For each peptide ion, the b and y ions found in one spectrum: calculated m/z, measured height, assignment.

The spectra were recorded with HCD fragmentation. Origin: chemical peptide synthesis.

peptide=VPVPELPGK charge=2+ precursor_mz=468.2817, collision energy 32
[147.113 3] <y(1)>
[197.128 56] <b(2)>
[204.134 4] <y(2)>
[296.197 6] <b(3)>
[301.187 63] <y(3)>
[320.687 22] <y(6)^2+>
[370.221 2] <y(7)^2+>
[414.271 16] <y(4)>
[418.747 6] <y(8)^2+>
[543.314 3] <y(5)>
[640.366 100] <y(6)>
[739.435 14] <y(7)>
[836.488 8] <y(8)>

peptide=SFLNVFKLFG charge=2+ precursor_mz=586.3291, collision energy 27
[223.108 30] <y(2)>
[235.108 100] <b(2)>
[336.192 5] <y(3)>
[348.192 20] <b(3)>
[418.737 3] <b(7)^2+>
[462.235 14] <b(4)>
[464.287 13] <y(4)>
[561.303 17] <b(5)>
[611.355 50] <y(5)>
[708.372 6] <b(6)>
[710.424 23] <y(6)>
[824.466 35] <y(7)>
[836.466 7] <b(7)>
[937.551 30] <y(8)>
[949.551 40] <b(8)>

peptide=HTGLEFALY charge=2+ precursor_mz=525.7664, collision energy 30
[182.081 72] <y(1)>
[239.114 6] <b(2)>
[295.165 26] <y(2)>
[343.169 8] <b(6)^2+>
[378.687 7] <b(7)^2+>
[409.219 6] <b(4)>
[538.262 26] <b(5)>
[685.330 48] <b(6)>
[756.367 100] <b(7)>
[869.452 32] <b(8)>

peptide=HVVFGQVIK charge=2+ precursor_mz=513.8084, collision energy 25
[147.113 13] <y(1)>
[237.135 100] <b(2)>
[260.197 11] <y(2)>
[334.679 2] <b(6)^2+>
[336.203 13] <b(3)>
[359.265 3] <y(3)>
[384.214 6] <b(7)^2+>
[483.271 3] <b(4)>
[544.345 6] <y(5)>
[668.352 10] <b(6)>
[691.414 17] <y(6)>
[767.420 17] <b(7)>
[790.482 91] <y(7)>
[880.504 8] <b(8)>
[889.551 20] <y(8)>